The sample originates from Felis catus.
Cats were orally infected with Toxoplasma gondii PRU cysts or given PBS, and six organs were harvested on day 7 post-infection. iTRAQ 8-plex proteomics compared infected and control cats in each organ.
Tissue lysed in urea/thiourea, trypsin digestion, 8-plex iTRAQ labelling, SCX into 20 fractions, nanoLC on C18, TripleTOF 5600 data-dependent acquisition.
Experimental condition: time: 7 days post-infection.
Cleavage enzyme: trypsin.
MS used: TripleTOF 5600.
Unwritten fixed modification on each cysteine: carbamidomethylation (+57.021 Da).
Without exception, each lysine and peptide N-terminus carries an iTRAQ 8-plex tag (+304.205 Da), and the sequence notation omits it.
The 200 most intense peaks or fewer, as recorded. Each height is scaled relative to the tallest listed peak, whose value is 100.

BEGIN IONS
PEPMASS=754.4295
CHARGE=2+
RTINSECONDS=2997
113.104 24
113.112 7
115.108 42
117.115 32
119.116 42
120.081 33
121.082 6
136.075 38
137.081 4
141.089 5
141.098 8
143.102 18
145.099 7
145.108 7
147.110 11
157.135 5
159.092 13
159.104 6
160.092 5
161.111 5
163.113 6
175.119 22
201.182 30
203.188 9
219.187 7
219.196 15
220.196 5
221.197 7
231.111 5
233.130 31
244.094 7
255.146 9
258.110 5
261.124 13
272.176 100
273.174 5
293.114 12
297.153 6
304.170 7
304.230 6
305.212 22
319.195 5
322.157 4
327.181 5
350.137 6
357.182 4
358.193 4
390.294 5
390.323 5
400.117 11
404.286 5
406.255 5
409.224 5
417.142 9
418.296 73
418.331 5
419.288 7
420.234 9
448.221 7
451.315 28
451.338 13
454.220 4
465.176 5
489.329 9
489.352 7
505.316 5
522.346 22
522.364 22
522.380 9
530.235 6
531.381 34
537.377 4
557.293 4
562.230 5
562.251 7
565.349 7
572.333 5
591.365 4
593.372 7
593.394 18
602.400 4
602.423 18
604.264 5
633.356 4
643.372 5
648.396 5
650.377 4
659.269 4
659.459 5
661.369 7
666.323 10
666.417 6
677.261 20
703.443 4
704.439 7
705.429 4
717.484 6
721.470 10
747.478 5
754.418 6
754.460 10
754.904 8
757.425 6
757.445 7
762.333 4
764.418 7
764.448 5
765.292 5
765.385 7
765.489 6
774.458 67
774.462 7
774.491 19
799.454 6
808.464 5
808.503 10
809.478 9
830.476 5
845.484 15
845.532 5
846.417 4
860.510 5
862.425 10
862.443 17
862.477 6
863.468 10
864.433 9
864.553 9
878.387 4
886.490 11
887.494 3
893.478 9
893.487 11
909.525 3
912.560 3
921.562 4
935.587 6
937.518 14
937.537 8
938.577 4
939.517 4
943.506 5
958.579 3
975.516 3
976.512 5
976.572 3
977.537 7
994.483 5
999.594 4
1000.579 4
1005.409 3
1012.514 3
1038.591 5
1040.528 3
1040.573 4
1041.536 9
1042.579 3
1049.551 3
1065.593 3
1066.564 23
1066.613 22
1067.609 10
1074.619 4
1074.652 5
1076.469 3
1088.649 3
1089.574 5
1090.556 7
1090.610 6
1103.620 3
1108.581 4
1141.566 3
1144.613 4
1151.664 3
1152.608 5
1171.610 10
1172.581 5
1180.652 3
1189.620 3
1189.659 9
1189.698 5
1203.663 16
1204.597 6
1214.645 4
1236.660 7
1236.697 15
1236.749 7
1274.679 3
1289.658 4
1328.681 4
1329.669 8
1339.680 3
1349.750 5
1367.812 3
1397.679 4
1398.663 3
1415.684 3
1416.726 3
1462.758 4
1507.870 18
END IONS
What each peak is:
175.119: y(1) +R
272.176: y(2) +P
943.506: y(8)
1090.556: y(9) +F
418.296: b(1) +L
666.417: b(3) +FT
765.489: b(4) +V
864.553: b(5) +V
935.587: b(6) +A
1236.697: b(8) +WD
255.146: y(2)-NH3
648.396: b(3)-H2O
747.478: b(4)-H2O
537.377: a(2)
1507.870: precursor
159.092: immonium W
305.212: tag ion
113.104: reporter
113.112: reporter
115.108: reporter
117.115: reporter
119.116: reporter
Possible identities:
#1 LFTVVAWDPR - 99%
Formula: C65[13C]7H110N17[15N]O17; Theoretical neutral mass: 1506.8502 Da; Error: -3.8 ppm; Matched intensity: 25%; Cleavages seen: 8 of 9; Order taken from the database: W7-D8
Probably co-isolated: LAM(ox)QEFMILPVGAESFR [z=3] - y(3) 409.224, y(6) 666.323, y(8) 862.443, b(5) 893.478